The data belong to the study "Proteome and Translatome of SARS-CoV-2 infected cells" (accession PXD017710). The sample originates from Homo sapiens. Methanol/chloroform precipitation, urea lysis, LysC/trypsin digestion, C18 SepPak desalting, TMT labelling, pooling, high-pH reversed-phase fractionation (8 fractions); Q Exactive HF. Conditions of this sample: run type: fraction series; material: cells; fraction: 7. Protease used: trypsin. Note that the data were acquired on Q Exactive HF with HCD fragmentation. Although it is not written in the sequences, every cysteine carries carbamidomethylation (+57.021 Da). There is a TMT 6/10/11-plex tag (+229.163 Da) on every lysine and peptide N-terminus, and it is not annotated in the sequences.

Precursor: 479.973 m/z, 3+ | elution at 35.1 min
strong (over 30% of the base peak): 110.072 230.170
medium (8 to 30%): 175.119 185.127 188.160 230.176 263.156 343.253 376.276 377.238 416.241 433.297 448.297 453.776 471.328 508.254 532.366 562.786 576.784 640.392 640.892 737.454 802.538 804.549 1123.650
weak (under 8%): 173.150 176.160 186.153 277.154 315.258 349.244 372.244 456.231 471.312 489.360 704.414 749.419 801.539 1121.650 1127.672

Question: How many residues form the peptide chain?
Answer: It has 7 residues.

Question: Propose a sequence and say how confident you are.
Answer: FKGDGVK (confidence 95%)

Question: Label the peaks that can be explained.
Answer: 230.170 intact tag, 349.244 a1, 376.276 y1, 377.238 b1, 453.776 b4 2+, 532.366 y3, 704.414 y5

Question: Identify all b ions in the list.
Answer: b1 and b4.